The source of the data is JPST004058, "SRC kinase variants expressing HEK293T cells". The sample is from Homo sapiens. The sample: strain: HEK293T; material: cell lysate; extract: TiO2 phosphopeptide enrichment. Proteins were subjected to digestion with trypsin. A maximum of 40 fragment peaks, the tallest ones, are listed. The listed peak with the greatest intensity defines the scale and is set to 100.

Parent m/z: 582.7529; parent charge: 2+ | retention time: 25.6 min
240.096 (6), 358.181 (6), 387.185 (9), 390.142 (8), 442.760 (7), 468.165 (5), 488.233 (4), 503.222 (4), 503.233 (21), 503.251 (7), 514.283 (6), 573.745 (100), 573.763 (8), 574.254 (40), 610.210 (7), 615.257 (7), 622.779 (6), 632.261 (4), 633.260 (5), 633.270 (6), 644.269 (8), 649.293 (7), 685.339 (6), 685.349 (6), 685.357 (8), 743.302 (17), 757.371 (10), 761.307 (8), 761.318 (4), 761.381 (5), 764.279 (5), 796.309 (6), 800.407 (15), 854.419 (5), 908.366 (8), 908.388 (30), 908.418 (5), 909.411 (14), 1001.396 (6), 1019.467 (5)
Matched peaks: 390.142 [y2], 503.222 [y3], 632.261 [y4], 761.307 [y5], 908.388 [y6], 743.302 [y5-18], 240.096 [b2-17], 644.269 [b5-18], 573.745 [parent-18(2+)]
Putative IDs:
1. QQFEELY[+79.9663]K, 0.99
Modifications: phosphorylation on Y7; Molecular formula: C50H74N11O19P; Calculated monoisotopic mass: 1163.4900 Da; Precursor mass error: +1.1 ppm; Share of listed intensity explained: 42%; Bonds covered: 5 of 7; Protein match: Nucleoporin NUP188 (NUP188, Q5SRE5); Location: 175-182; Organism: Homo sapiens; Neutral mass: 1163.491 Da; Stretches of unproven order: Y7-K8